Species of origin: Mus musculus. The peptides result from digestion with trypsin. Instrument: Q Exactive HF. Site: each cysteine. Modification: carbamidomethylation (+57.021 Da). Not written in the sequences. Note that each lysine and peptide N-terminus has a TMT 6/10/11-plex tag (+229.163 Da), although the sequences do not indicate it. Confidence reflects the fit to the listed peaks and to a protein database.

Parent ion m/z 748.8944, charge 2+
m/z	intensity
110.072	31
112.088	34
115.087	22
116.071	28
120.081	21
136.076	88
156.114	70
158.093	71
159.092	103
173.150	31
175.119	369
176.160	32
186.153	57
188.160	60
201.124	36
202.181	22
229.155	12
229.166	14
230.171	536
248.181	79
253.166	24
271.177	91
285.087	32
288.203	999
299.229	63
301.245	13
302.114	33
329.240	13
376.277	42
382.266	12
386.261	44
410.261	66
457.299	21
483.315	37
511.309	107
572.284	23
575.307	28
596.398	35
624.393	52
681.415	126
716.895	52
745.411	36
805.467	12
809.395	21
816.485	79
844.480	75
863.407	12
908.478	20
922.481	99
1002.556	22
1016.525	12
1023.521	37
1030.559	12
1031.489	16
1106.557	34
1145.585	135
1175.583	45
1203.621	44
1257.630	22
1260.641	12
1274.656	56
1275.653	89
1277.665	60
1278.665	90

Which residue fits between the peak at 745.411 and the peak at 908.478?
That is a gap of 163.067, so it matches tyrosine (Y) (residue mass 163.063).

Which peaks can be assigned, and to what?
288.203 -> y(2)+ | 230.171 -> cleaved tag | 175.119 -> y(1)+ | 1145.585 -> b(8)-CH4SO+ | 681.415 -> b(5)-CH4SO+ | 511.309 -> b(3)-CH4SO+ | 159.092 -> imm W | 922.481 -> y(7)+ | 271.177 -> y(2)-NH3+ | 136.076 -> imm Y | 844.480 -> b(6)-CH4SO+ | 158.093 -> y(1)-NH3+ | 410.261 -> b(2)-CH4SO+ | 299.229 -> a(1)+ | 716.895 -> precursor-CH4SO++ | 624.393 -> b(4)-CH4SO+ | 1023.521 -> y(8)+ | 745.411 -> b(5)+ | 112.088 -> imm R-NH3 | 1106.557 -> y(9)-CH4SO+ | 302.114 -> internal WD | 575.307 -> b(3)+ | 572.284 -> y(4)-NH3+ | 809.395 -> y(6)+ | 908.478 -> b(6)+ | 1030.559 -> b(7)-CH4SO+

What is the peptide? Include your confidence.
PM(ox)TLGYWDIR (confidence 0.99)

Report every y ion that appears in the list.
y1, y2, y6, y7 and y8.

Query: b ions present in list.
b3, b5 and b6.